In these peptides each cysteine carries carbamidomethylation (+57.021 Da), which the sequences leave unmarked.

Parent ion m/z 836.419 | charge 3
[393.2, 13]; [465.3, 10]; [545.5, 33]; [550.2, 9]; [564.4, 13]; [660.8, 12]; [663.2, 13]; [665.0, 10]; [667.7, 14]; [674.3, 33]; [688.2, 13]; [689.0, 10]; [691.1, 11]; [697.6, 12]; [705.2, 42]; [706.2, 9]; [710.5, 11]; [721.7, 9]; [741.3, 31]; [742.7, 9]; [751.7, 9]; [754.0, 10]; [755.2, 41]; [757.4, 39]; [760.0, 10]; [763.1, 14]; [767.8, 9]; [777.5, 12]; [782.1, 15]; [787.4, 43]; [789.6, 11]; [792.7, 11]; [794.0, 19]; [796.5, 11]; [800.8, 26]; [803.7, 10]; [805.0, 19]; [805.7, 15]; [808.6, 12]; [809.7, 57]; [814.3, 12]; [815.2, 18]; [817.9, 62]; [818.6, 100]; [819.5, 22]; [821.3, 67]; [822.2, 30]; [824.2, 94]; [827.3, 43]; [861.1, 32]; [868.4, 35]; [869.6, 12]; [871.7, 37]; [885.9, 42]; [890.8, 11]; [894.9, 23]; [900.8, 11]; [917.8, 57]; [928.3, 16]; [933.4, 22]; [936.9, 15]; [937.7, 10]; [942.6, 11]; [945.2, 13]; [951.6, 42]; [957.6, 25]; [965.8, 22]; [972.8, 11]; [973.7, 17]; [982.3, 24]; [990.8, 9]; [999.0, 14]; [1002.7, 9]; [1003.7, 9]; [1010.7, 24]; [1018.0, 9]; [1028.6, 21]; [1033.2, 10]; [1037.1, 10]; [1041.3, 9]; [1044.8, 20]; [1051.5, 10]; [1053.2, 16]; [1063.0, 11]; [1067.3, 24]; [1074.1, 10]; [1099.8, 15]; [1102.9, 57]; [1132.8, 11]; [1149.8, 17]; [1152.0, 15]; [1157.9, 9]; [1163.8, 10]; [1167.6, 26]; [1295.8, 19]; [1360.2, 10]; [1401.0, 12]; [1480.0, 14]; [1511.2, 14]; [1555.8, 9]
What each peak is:
545.5 → y5
674.3 → y6
787.4 → y7
1028.6 → y9
1099.8 → y10
809.7 → y14(2+)
972.8 → y17(2+)
1037.1 → y18(2+)
564.4 → b5
1167.6 → b10
1295.8 → b11
705.2 → b12(2+)
861.1 → b15(2+)
917.8 → b16(2+)
982.3 → b17(2+)
1067.3 → b19(2+)
1102.9 → b20(2+)
1010.7 → b18(2+) or y9-H2O
Peptide call: M(ox)SSLEPIDYDQIAQLLEGLAER (90%)
Calculated mass: 2506.2261 Da; Bonds covered: 12 of 21; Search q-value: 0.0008; Precursor neutral mass: 2506.235 Da; Residues the ladder does not order: M1-L4, P6-D8, Y9-D10, Q14-L15, G18-L19, E21-R22

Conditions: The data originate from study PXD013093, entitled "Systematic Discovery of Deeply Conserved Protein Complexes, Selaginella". The sample was sourced from Selaginella moellendorffii. The sample: run type: fraction series; material: green tissue; extract: native protein extract, size exclusion chromatography; fraction: SEC fraction 30. Digest: trypsin. The mass spectrometer was Orbitrap Fusion Lumos. Fragment m/z values are accurate only to about 0.5.